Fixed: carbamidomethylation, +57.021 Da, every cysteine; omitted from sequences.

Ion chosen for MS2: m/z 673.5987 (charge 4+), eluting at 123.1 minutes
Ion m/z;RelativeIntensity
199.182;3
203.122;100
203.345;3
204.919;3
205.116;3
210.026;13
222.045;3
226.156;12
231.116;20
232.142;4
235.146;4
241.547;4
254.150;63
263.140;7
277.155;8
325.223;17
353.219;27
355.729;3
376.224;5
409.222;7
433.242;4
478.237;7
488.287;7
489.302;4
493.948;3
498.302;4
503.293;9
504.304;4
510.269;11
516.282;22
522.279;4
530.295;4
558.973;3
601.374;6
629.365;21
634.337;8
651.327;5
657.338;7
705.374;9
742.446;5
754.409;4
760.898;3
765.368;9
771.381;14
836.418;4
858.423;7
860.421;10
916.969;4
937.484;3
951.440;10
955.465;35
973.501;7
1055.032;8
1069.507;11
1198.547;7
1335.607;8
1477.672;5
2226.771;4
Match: VMPGVVYLIGGKAAHENPSNFTAYR
Confidence: 0.99
PTMs: none
Chemical formula: C122H187N33O34S
Calculated mass: 2690.3639 Da
Matched intensity: 70%
Source protein: Uncharacterized protein (LtaPh_0801200, A0A640KAH6)
Protein's organism: Leishmania tarentolae
Neutral mass: 2690.366 Da
Explained peaks: [(409.222, "y3"), (205.116, "y3 2+"), (510.269, "y4"), (657.338, "y5"), (771.381, "y6"), (858.423, "y7"), (955.465, "y8"), (478.237, "y8 2+"), (1069.507, "y9"), (1198.547, "y10"), (1335.607, "y11"), (1477.672, "y13"), (860.421, "y16 2+"), (916.969, "y17 2+"), (973.501, "y18 2+"), (1055.032, "y19 2+"), (231.116, "b2"), (203.122, "a2"), (235.146, "int VY-CO"), (254.150, "int PGV"), (263.140, "int VY"), (277.155, "int YL"), (353.219, "int PGVV"), (376.224, "int VYL"), (516.282, "int PGVVY"), (629.365, "int PGVVYL")]

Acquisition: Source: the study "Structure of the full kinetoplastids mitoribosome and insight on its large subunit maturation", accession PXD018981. The study covers Leishmania tarentolae and Trypanosoma cruzi cruzi. Protein cleavage by trypsin. The instrument used was Q Exactive.